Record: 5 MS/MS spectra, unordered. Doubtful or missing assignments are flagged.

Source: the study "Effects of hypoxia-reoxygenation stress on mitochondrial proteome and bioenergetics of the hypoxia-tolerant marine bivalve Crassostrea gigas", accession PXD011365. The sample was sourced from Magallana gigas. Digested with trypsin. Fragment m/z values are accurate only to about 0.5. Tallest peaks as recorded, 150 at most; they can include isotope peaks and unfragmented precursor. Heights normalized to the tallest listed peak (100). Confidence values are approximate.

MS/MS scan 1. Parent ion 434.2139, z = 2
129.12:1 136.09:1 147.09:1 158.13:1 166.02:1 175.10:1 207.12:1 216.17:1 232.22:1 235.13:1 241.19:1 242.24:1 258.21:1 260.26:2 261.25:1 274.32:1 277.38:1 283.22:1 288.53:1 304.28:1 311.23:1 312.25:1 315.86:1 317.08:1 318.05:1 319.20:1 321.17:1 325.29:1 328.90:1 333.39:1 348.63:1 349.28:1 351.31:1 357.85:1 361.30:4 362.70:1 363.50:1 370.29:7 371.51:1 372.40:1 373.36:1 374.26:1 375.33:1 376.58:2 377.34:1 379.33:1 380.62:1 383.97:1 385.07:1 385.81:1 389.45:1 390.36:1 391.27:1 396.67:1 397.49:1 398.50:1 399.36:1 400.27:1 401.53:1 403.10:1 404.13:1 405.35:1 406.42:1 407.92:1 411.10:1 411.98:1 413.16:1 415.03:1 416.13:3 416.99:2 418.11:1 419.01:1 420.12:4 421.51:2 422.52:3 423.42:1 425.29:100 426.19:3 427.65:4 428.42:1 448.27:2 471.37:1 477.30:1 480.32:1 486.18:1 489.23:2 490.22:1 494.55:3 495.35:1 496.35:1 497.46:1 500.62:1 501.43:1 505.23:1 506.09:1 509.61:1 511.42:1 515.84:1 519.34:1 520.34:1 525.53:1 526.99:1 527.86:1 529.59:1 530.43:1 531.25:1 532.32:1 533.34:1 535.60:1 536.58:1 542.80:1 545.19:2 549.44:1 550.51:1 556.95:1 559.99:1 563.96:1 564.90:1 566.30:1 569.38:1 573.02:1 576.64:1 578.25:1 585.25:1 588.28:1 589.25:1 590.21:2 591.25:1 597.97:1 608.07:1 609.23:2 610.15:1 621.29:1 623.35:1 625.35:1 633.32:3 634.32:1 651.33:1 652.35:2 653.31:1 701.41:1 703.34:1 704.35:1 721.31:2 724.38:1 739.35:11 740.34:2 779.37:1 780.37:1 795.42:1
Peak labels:
mz,ion
425.29,precursor-H2O++
739.35,y(6)+
370.29,y(6)++
260.26,y(2)+
740.34,y(6)+ iso1
Proposed peptide: GASYNDIK 85%

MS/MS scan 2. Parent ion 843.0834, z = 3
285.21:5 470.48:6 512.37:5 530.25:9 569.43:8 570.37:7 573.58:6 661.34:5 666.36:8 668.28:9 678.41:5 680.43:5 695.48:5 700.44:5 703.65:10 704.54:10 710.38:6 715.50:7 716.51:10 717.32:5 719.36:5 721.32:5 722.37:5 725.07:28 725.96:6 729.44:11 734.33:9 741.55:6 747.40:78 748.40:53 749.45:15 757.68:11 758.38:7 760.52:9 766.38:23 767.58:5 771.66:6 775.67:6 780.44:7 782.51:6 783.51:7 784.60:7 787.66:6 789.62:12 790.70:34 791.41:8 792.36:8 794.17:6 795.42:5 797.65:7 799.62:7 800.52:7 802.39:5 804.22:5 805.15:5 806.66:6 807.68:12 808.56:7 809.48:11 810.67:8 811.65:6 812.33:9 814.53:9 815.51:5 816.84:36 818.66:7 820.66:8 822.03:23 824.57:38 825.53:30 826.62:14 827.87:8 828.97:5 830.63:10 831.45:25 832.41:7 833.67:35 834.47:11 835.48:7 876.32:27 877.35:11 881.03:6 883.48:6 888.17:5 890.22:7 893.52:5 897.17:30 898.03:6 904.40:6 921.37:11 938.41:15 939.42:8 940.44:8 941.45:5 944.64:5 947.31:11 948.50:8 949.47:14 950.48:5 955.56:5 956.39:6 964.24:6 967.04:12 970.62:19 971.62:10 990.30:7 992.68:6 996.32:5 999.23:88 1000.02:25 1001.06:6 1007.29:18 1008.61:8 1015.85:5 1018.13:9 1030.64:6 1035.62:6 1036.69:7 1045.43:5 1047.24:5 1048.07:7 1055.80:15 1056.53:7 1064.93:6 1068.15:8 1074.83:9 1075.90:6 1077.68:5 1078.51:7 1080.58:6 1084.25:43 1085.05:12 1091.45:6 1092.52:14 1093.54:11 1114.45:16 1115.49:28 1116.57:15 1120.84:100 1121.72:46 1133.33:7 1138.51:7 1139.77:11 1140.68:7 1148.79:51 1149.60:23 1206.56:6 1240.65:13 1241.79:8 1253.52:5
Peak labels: nothing assigned
Proposed peptide: none found

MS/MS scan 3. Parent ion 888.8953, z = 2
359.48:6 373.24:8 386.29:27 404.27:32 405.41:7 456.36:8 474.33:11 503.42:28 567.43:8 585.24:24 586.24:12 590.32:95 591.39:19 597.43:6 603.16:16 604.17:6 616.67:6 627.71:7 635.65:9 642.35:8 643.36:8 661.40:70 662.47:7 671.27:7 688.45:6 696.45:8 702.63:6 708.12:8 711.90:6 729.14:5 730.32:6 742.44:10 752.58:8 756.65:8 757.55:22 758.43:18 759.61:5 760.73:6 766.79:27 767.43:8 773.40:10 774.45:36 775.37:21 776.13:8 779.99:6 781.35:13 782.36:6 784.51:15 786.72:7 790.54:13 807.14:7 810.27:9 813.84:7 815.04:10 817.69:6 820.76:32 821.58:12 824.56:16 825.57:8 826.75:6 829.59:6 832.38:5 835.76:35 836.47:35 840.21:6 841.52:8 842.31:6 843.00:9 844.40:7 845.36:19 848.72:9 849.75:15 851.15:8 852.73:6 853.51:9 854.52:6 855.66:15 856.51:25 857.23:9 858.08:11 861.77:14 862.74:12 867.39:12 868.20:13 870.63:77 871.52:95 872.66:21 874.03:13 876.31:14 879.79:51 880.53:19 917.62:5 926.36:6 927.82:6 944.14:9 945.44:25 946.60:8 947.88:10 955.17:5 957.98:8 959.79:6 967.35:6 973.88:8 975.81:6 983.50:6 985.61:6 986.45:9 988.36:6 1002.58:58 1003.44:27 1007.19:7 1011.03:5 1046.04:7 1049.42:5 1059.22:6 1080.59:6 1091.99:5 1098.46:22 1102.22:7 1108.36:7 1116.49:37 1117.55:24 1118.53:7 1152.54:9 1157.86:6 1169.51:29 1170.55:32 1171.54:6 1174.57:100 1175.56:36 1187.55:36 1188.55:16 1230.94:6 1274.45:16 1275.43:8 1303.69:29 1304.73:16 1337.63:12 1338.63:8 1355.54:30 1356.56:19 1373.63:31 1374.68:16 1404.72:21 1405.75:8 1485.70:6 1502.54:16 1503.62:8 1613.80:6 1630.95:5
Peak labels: nothing assigned
Proposed peptide: none found

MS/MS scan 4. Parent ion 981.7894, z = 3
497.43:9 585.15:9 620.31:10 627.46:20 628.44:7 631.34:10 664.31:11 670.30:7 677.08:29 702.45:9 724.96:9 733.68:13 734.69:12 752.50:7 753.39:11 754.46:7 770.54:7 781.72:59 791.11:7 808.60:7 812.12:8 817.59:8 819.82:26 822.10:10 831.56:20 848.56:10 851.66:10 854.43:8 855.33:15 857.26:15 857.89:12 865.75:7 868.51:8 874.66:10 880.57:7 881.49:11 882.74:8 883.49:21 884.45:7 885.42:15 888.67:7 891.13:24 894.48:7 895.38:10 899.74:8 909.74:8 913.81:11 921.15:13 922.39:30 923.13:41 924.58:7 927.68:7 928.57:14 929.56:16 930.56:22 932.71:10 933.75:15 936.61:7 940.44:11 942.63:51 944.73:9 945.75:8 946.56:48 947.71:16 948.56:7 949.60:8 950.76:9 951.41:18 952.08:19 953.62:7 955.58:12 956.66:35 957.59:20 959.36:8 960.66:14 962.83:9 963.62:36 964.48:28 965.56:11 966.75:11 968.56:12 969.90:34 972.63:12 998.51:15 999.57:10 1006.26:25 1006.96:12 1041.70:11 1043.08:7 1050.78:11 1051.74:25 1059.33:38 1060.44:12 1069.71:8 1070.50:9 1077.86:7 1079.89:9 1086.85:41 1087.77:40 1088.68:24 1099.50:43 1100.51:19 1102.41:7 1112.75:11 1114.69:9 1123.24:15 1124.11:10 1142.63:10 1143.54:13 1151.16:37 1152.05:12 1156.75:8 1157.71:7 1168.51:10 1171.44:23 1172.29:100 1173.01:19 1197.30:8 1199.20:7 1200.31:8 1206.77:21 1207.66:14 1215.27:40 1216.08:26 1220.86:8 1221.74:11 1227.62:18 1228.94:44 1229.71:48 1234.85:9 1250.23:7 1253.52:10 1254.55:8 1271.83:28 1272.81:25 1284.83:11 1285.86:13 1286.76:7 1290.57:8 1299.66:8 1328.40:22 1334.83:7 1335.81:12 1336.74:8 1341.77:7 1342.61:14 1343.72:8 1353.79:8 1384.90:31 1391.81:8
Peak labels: nothing assigned
Proposed peptide: no reliable match

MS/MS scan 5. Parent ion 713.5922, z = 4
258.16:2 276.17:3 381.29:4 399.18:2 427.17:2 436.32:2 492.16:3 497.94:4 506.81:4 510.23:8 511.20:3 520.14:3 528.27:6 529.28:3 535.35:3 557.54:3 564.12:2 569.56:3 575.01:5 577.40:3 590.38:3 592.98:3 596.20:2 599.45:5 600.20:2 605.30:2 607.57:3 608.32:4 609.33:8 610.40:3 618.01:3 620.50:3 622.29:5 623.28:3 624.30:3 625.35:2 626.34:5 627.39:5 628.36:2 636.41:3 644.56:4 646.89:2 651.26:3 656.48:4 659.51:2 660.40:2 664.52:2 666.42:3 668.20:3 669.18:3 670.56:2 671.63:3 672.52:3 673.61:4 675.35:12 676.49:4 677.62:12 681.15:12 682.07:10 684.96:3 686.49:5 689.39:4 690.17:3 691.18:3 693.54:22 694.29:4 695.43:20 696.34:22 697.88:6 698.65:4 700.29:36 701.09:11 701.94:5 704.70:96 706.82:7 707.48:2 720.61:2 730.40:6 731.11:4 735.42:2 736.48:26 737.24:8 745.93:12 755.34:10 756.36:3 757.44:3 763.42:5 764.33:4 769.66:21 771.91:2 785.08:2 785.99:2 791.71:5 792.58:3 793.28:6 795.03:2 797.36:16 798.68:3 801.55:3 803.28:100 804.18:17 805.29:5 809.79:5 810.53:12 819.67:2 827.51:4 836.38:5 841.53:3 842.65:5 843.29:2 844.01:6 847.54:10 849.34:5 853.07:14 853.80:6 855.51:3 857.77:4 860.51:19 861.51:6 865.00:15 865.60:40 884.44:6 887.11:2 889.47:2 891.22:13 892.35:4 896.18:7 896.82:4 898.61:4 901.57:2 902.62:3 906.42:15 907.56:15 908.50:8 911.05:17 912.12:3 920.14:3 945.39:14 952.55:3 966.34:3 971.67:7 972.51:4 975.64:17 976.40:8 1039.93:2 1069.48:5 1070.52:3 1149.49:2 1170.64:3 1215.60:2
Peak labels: nothing assigned
Proposed peptide: none found